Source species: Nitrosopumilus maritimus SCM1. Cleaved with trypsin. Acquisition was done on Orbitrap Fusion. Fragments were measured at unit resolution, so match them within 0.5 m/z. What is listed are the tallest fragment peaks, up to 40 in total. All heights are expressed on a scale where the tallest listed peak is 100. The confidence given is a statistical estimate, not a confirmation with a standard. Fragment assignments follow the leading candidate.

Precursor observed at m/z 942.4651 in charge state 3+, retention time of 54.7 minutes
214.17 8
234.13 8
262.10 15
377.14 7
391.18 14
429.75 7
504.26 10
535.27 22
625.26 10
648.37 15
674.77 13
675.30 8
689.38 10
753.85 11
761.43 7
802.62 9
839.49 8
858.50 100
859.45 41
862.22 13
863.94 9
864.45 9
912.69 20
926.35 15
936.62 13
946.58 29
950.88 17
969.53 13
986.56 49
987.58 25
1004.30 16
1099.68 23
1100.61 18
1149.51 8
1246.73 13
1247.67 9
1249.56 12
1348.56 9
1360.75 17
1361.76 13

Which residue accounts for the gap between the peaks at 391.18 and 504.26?
The residue matching the gap of 113.08 is leucine or isoleucine (L/I), residue mass 113.08.

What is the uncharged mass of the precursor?
2824.373 Da, where the mass equals 3 times (m/z − 1.00728).

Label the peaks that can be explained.
y8 858.50
y9 986.56
y8 isotope 859.45
y9 isotope 987.58
y10 1099.68
y5 535.27
y10 isotope 1100.61
y12 1360.75
y6 648.37
b2 262.10
b3 391.18
y12 isotope 1361.76
y11 1246.73
parent-H2O(3+) 936.62
y9-NH3 969.53
b12-H2O(2+) 674.77
b11-H2O 1249.56
b4 504.26
b6 689.38
b15(2+) 863.94
y11 isotope 1247.67
b10-NH3 1149.51
a2 234.13
y8(2+) 429.75
y7 761.43
y3 377.14

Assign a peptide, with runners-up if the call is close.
{"TC(cam)ELGQTNDFTVVNFIQPILGTSDR": "99%"}

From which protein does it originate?
Lipolytic protein G-D-S-L family (Nmar_0126, A9A1Q5), residues 286 to 310.

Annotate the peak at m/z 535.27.
Ion: y5. m/z: 535.27. Corresponds to the last 5 residues (GTSDR), charge 1+.